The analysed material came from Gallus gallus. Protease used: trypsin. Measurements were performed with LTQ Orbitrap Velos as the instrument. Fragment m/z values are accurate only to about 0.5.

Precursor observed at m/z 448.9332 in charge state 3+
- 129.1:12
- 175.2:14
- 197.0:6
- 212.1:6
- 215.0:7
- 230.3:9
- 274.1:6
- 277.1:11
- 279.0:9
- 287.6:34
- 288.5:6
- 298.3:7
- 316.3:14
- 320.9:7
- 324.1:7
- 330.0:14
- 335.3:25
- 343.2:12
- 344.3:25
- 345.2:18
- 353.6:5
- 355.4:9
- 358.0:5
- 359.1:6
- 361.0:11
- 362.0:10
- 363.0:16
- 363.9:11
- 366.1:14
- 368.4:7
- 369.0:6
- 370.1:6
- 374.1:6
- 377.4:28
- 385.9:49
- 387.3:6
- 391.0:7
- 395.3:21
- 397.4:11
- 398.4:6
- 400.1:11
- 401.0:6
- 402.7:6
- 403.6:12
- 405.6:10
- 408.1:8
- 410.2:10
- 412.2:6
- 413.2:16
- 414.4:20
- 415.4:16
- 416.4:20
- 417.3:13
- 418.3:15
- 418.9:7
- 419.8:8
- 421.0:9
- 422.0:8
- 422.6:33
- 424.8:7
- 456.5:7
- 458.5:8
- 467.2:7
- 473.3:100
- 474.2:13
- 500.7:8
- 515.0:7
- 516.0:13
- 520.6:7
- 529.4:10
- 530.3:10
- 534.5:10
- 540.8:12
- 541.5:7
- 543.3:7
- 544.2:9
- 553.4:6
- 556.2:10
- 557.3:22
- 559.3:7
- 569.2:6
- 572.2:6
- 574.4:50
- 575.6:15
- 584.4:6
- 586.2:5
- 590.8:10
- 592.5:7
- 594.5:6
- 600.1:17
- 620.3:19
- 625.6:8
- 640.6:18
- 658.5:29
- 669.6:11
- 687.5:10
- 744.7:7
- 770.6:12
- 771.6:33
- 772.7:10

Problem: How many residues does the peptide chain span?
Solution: 12 residues in total.

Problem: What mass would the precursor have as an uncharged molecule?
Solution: That works out to 1343.778 Da: (m/z − 1.00728) × 3.

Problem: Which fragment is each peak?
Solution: 175.2 is y1, 287.6 is y5++, 330.0 is b6++, 344.3 is y6++, 385.9 is y7-H2O++ or b7++, 416.4 is y3, 473.3 is y4, 474.2 is y4 isotope, 529.4 is b10++ or a5, 574.4 is y5, 658.5 is b6, 687.5 is y6, 771.6 is b7, 772.7 is b7 isotope

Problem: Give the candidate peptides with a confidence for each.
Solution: KISEVTLTGQIR - almost certain, 99%

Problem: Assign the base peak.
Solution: Identity of m/z 473.3: y4 - the last 4 residues (GQIR), charge 1+.

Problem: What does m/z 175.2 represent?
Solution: The signal at m/z 175.2 is annotated y1: the last residue (R), charge 1+.

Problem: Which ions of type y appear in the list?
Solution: y1, y3, y4, y5 and y6.

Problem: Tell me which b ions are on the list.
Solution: b6 and b7.